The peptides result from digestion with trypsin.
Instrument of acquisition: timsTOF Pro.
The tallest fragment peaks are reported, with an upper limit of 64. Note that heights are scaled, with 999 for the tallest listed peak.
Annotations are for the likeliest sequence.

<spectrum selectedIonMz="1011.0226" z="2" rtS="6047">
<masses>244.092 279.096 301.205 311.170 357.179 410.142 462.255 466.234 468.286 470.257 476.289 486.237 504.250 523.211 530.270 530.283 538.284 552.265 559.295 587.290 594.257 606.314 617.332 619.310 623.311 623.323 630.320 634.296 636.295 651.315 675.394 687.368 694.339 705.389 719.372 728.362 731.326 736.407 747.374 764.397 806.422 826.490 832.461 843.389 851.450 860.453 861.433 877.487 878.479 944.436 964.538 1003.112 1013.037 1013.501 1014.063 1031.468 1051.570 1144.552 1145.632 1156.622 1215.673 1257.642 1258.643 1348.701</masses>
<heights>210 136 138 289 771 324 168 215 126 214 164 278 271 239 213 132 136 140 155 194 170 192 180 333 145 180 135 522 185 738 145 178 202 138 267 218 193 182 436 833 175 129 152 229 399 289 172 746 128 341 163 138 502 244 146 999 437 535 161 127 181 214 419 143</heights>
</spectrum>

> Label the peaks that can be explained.
y4	466.234
y6 +YV	728.362
y7 +D	843.389
y8 +T	944.436
y9 +S	1031.468
y10 +I	1144.552
y11 +L	1257.642
b2 +EN	244.092
b3 +I	357.179
b4 +F	504.250
b5 +F	651.315
b6 +I	764.397
b7 +L	877.487
b4-H2O	486.237
b5-NH3	634.296
b6-NH3	747.374
b7-NH3	860.453
a5	623.323
a6	736.407
internal-DY	279.096

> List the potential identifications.
#1 ENIFFILISTDYVFDGK [good, 90%]
#2 NEIFFILISTDYVFDGK [speculative, 5%]
The order of two neighbouring residues is in doubt.